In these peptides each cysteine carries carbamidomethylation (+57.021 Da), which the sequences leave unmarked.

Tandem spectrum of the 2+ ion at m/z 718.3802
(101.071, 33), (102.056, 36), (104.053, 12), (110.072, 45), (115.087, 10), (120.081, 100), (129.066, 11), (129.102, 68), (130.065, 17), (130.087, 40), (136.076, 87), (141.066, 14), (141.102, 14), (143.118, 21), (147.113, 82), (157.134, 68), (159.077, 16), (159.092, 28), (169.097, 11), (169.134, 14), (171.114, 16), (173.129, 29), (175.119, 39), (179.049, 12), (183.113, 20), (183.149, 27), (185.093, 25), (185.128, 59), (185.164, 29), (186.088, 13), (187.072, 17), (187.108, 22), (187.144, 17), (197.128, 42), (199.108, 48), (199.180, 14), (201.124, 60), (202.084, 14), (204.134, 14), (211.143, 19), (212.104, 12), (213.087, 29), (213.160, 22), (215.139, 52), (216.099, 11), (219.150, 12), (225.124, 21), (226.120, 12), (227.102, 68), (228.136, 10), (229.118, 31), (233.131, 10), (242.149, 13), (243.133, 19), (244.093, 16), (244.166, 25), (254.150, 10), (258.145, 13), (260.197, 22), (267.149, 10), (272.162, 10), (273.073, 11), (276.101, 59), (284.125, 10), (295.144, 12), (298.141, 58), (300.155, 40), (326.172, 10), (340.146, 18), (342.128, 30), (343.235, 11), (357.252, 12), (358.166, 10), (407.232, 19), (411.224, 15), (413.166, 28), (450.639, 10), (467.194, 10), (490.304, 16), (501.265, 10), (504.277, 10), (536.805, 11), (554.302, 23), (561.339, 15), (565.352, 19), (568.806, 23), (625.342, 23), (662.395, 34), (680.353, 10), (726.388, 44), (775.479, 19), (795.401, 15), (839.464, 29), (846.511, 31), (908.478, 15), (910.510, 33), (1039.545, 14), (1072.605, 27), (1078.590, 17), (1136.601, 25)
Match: LADPEALTAFM[+15.9949]LK [confident, 99%]
Mods: oxidation on M11 | Matched intensity: 41% | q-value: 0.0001 | Precursor neutral mass: 1434.746 Da | Residues whose order the peaks leave open: L1-A2
Fragment assignments: Imm-E at 102.056, Imm-M at 104.053, Imm-F at 120.081, y1-H2O at 129.102, y1-NH3 at 130.087, y1 at 147.113, a2 at 157.134, b2 at 185.128, y2 at 260.197, a3 at 272.162, ADP internal at 284.125, PEA internal at 298.141, b3 at 300.155, DPE internal at 342.128, y3-CH4SO at 343.235, y3 at 407.232, PEAL internal at 411.224, ADPE internal at 413.166, TAFM[+15.9949] internal at 467.194, y4-CH4SO at 490.304, y10-CH4SO++ at 536.805, y4 at 554.302, y5-CH4SO at 561.339, y10++ at 568.806, y5 at 625.342, y6 at 726.388, y7 at 839.464, y8-CH4SO at 846.511, y8 at 910.510, y9 at 1039.545, y10-CH4SO at 1072.605, y10 at 1136.601

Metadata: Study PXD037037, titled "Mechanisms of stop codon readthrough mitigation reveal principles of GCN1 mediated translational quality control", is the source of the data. The study covers Caenorhabditis elegans and Homo sapiens. Digested with trypsin. Acquisition: HCD on Q Exactive HF.